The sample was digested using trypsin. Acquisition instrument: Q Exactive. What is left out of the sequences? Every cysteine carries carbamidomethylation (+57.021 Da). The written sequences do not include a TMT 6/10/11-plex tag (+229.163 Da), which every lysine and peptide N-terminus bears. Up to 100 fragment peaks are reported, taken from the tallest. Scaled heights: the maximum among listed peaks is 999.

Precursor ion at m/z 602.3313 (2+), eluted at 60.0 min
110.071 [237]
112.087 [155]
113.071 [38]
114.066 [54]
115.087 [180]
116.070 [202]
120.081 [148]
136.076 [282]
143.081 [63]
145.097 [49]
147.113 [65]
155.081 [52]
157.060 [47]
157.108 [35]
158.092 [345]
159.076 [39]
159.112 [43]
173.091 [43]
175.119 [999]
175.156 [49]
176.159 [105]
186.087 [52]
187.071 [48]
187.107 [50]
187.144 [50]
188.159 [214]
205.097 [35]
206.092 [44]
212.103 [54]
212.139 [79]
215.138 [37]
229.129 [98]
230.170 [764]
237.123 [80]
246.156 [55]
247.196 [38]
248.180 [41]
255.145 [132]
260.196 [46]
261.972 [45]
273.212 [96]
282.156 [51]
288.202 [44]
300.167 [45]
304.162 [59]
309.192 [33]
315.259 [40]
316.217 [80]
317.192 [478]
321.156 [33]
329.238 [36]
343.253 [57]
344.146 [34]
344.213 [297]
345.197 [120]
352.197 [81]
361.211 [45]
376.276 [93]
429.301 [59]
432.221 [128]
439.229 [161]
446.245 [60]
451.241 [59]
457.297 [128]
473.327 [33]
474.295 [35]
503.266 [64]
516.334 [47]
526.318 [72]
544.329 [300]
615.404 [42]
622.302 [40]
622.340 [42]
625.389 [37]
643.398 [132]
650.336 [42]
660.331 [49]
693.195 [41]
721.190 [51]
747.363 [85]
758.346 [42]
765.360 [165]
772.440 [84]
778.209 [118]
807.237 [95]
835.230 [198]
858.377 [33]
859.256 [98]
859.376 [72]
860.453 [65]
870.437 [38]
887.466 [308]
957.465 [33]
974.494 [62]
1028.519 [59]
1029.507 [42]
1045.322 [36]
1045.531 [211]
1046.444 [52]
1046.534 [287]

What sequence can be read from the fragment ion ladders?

The neutral mass is 1202.648 Da for the 2+ precursor at m/z 602.3313.

y series read C-terminus first; origin at water plus a proton (19.018):
y1 175.119: +156.101 = R
y2 246.156: +71.037 = A
y3 317.192: +71.036 = A
y4 432.221: +115.029 = D
y6 660.331: +228.110 = a gap consistent with D + L/I, or E + V, or M + P
y7 747.363: +87.032 = S
y8 860.453: +113.090 = L/I
Whole peptide (MH+) minus the last y ion: 343.20 = N with the terminal +229.16

b series from the N-terminal end, starting value H+ (1.007):
b1 344.213: +343.206 = N with the terminal +229.16
b2 457.297: +113.084 = L/I
b3 544.329: +87.032 = S
b4 643.398: +99.069 = V
b5 772.440: +129.042 = E
b6 887.466: +115.026 = D
What is left from the last b ion to MH+ less water: 298.18 = an unread stretch

Matched to NLSVEDAAR, 1202.646 Da calc. The mass differences alone cannot distinguish L from I.

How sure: confident, 99%
Matched peaks: 175.119 -> y1, 246.156 -> y2, 317.192 -> y3, 432.221 -> y4, 660.331 -> y6, 747.363 -> y7, 860.453 -> y8, 344.213 -> b1, 457.297 -> b2, 544.329 -> b3, 643.398 -> b4, 772.440 -> b5, 887.466 -> b6, 157.108 -> y1-H2O, 158.092 -> y1-NH3, 229.129 -> y2-NH3, 300.167 -> y3-NH3, 526.318 -> b3-H2O, 625.389 -> b4-H2O, 870.437 -> b6-NH3, 316.217 -> a1, 429.301 -> a2, 516.334 -> a3, 615.404 -> a4, 344.146 -> int VED, 112.087 -> Imm-R-NH3, 230.170 -> tag ion
Probably mixed in: SEGFDTYR (2+, m/z 602.30): 439.229 -> y3, 446.245 -> b2, 503.266 -> b3, 650.336 -> b4, 758.346 -> y6, 765.360 -> b5